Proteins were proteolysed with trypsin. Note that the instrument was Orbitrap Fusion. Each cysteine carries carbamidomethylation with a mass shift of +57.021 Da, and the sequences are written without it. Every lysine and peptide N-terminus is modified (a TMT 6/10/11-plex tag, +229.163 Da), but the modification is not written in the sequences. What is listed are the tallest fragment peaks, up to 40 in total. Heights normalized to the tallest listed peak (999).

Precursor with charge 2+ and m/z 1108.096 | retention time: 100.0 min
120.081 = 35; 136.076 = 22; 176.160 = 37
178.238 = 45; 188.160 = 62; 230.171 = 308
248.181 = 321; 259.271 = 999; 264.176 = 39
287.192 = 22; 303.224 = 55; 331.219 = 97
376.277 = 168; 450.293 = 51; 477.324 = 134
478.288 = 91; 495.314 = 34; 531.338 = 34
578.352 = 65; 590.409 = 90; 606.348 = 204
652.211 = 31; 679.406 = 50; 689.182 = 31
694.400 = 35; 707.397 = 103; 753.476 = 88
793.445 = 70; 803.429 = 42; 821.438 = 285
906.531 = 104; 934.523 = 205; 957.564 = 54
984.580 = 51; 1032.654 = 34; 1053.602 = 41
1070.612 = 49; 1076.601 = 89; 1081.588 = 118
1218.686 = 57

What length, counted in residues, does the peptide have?
The peptide has 14 residues.

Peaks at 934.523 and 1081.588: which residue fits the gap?
The separation is 147.065, consistent with phenylalanine (F) at residue mass 147.068.

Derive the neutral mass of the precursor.
2214.177 Da, which is the difference m/z − 1.00728 multiplied by 2.

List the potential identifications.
{"TFQTNIFSM[+15.9949]FYLTK": "99%"}

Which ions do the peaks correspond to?
230.171 -> cleaved tag, 821.438 -> b5, 934.523 -> b6, 606.348 -> b3, 376.277 -> y1, 477.324 -> y2, 1081.588 -> b7, 906.531 -> a6, 707.397 -> b4, 331.219 -> b1, 478.288 -> b2, 590.409 -> y3, 753.476 -> y4, 793.445 -> a5, 578.352 -> a3, 303.224 -> a1, 450.293 -> a2, 1070.612 -> y7-CH4SO, 803.429 -> b5-H2O, 1053.602 -> a7, 120.081 -> imm. F, 136.076 -> imm. Y

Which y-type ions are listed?
y1, y2, y3 and y4.

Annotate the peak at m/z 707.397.
Ion b4 is the peak at m/z 707.397: the first 4 residues (TFQT), charge 1+.

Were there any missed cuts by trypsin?
There are none.